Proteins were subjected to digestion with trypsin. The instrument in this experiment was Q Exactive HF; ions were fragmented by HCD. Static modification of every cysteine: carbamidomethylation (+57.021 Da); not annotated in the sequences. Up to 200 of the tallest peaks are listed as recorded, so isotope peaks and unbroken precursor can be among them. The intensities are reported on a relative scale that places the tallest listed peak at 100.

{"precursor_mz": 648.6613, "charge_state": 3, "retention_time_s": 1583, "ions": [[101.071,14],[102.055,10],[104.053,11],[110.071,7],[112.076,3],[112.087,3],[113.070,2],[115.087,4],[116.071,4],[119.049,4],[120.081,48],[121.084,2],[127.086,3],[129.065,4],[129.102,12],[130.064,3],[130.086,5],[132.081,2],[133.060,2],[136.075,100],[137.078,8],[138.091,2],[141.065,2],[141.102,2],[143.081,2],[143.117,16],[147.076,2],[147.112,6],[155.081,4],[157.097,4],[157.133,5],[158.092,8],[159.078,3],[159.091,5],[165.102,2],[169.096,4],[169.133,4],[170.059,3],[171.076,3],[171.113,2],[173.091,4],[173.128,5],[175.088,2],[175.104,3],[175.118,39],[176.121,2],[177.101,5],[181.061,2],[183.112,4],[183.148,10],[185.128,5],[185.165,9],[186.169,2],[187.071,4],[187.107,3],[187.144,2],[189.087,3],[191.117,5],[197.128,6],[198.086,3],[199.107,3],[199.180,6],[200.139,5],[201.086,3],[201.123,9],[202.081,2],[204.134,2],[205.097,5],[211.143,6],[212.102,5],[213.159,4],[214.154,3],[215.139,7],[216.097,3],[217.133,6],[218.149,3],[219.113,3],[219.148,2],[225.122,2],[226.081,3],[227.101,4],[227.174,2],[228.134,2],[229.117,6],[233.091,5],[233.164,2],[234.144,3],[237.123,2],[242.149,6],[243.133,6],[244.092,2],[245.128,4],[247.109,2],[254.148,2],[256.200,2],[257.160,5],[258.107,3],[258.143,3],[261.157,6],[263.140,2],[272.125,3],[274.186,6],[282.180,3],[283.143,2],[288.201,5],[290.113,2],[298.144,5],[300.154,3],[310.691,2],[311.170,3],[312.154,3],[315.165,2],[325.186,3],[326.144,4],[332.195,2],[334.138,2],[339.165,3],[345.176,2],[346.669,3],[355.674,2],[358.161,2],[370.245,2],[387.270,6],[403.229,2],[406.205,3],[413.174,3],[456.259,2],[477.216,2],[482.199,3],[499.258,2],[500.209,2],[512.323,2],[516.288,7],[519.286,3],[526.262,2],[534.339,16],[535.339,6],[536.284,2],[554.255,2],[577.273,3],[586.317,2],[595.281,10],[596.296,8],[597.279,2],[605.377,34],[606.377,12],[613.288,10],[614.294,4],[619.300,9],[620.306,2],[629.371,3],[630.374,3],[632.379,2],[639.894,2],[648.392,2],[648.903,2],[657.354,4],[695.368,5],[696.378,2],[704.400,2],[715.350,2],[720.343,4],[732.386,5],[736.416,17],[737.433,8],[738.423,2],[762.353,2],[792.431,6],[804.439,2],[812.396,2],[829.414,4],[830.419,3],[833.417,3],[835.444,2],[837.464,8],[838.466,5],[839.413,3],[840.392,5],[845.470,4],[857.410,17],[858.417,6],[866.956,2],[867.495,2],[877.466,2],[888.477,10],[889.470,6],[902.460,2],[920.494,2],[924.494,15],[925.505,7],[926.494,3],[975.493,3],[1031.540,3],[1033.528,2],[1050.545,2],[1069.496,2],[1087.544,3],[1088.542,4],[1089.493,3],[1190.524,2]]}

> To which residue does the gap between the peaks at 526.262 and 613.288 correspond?
For a gap of 87.026, the match is serine (S), with residue mass 87.032.

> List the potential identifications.
LPNNSSPFYSTMAFLVR, probability 0.99

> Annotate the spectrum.
| m/z | ion |
|---|---|
| 104.053 | imm. M |
| 112.087 | imm. R-17 |
| 120.081 | imm. F |
| 121.084 | imm. F M+1 |
| 136.075 | imm. Y |
| 137.078 | imm. Y M+1 |
| 158.092 | y1-17 |
| 171.076 | internal ST-18 |
| 175.118 | y1 |
| 176.121 | y1 M+1 |
| 183.148 | a2 |
| 185.165 | internal LV-28 |
| 186.169 | internal LV-28 M+1 |
| 189.087 | internal ST |
| 191.117 | internal AF-28 |
| 202.081 | internal NS |
| 211.143 | b2 |
| 212.102 | internal PN |
| 213.159 | internal LV |
| 217.133 | internal PF-28 |
| 219.113 | internal AF |
| 233.164 | internal FL-28 |
| 245.128 | internal PF |
| 257.160 | y2-17 |
| 261.157 | internal FL |
| 272.125 | internal SSP |
| 274.186 | y2 |
| 325.186 | b3 |
| 326.144 | internal PNN |
| 332.195 | internal AFL |
| 370.245 | y3-17 |
| 387.270 | y3 |
| 413.174 | internal PNNS |
| 500.209 | internal PNNSS |
| 526.262 | b5 |
| 534.339 | y4 |
| 535.339 | y4 M+1 |
| 595.281 | b6-18 |
| 605.377 | y5 |
| 606.377 | y5 M+1 |
| 613.288 | b6 |
| 614.294 | b6 M+1 |
| 736.416 | y6 |
| 829.414 | a8 |
| 830.419 | a8 M+1 |
| 837.464 | y7 |
| 838.466 | y7 M+1 |
| 840.392 | b8-17 |
| 857.410 | b8 |
| 858.417 | b8 M+1 |
| 924.494 | y8 |
| 925.505 | y8 M+1 |
| 1089.493 | b10-18 |